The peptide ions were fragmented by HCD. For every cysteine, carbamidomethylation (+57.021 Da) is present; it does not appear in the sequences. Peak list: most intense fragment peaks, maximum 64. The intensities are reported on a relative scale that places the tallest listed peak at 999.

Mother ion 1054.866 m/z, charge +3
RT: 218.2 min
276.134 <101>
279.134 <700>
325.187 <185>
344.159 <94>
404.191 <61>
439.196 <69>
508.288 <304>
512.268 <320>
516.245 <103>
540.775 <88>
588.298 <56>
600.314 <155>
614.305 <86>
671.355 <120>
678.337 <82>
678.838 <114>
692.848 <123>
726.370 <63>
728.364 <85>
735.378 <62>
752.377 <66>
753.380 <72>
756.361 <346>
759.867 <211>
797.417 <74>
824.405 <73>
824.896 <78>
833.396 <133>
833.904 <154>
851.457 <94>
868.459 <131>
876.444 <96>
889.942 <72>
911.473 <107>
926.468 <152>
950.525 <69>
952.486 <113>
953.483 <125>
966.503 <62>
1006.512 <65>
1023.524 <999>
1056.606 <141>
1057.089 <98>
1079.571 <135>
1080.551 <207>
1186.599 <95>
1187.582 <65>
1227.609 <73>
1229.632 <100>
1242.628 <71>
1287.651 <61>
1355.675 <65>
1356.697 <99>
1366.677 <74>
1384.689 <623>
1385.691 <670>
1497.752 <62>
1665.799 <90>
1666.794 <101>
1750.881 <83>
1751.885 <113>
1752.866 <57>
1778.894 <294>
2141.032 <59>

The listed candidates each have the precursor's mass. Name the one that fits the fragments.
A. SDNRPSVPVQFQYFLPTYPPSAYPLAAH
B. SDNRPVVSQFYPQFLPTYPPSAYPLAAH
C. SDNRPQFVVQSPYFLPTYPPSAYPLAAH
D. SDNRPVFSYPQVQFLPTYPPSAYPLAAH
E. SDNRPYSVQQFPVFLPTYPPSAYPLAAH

A
Totals of matched b and y ions: 23 for A, 15 for B, 17 for C, 15 for D and 15 for E.

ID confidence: 0.99
Peak identities: 1023.524 y10+, 1385.691 y13+ isotope, 1384.689 y13+, 756.361 b7+, 512.268 y10++, 508.288 y5+, 1778.894 b15+, 759.867 b13++, 1080.551 b10+, 325.187 int. PVQ, 600.314 int. PVQFQ, 833.904 b14++ isotope, 926.468 y9+, 833.396 b14++, 953.483 b9+ isotope, 692.848 y13++, 671.355 y6+, 678.838 b12++ isotope, 952.486 b9+, 1751.885 a15+ isotope, 516.245 int. PPSAY, 276.134 int. QF, 1666.794 b14+ isotope, 1186.599 y11+, 1665.799 b14+, 540.775 b10++, 614.305 b11++, 728.364 a7+, 1750.881 a15+, 678.337 b12++, 824.896 b14-NH3++, 1366.677 y13-H2O+, 824.405 b14-H2O++, 1227.609 b11+, 889.942 b15++, 439.196 int. FQY, 1355.675 b12+, 1497.752 y14+, 1287.651 y12+, 404.191 int. QFQ